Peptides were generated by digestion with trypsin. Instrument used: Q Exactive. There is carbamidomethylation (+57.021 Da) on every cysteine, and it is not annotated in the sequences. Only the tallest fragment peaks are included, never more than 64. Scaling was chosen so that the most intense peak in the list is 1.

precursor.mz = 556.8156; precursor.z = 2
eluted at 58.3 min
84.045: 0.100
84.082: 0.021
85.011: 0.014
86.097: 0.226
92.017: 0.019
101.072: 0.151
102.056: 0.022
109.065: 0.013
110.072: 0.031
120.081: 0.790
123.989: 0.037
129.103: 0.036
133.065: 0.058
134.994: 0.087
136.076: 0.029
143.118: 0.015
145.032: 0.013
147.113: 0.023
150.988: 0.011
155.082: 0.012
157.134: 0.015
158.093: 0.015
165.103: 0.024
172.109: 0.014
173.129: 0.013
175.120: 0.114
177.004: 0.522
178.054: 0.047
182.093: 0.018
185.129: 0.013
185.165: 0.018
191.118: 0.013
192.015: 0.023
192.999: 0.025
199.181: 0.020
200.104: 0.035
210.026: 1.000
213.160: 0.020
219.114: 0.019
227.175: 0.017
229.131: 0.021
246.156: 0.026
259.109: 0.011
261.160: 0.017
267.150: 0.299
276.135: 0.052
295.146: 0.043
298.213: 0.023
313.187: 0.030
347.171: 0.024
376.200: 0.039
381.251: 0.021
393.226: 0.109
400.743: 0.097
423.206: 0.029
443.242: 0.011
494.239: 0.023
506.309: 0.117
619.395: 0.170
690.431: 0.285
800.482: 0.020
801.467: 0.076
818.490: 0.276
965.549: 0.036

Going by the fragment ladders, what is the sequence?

The precursor ion at m/z 556.8156 carries charge 2+, so its neutral mass is 1111.617 Da.

y series, C-terminal end first, starting from the mass of water plus a proton (19.018):
y1 175.120: +156.102 = R
y2 246.156: +71.036 = A
y3 393.226: +147.070 = F
y4 506.309: +113.083 = L/I
y5 619.395: +113.086 = L/I
y6 690.431: +71.036 = A
y7 818.490: +128.059 = Q
Last y ion to MH+: 294.13 = perhaps F + F

b series, reading in from the N-terminus, initial value a proton (1.007):
b2 295.146: +294.139 = perhaps F + F
b3 423.206: +128.060 = Q
b4 494.239: +71.033 = A

From these steps alone: [294.139 Da]QALLFAR. Leu and Ile weigh the same, so both are written L.

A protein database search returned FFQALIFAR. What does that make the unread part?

294.139 = FF (calculated 294.137)
Total: 1111.618 Da calculated, 1111.617 Da from the precursor.

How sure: confident, 99%
Fragment assignments: {"175.120": "y1", "246.156": "y2", "393.226": "y3", "506.309": "y4", "619.395": "y5", "690.431": "y6", "818.490": "y7", "295.146": "b2", "423.206": "b3", "494.239": "b4", "158.093": "y1-NH3", "229.131": "y2-NH3", "376.200": "y3-NH3", "801.467": "y7-NH3", "267.150": "a2", "157.134": "internal AL-CO", "172.109": "internal QA-CO", "185.129": "internal AL", "191.118": "internal FA-CO", "199.181": "internal LI-CO", "200.104": "internal QA", "219.114": "internal FA", "227.175": "internal LI", "261.160": "internal IF", "276.135": "internal FQ", "298.213": "internal ALI", "313.187": "internal QAL", "347.171": "internal FQA", "84.045": "immonium Q-NH3", "86.097": "immonium L/I", "101.072": "immonium Q", "120.081": "immonium F"}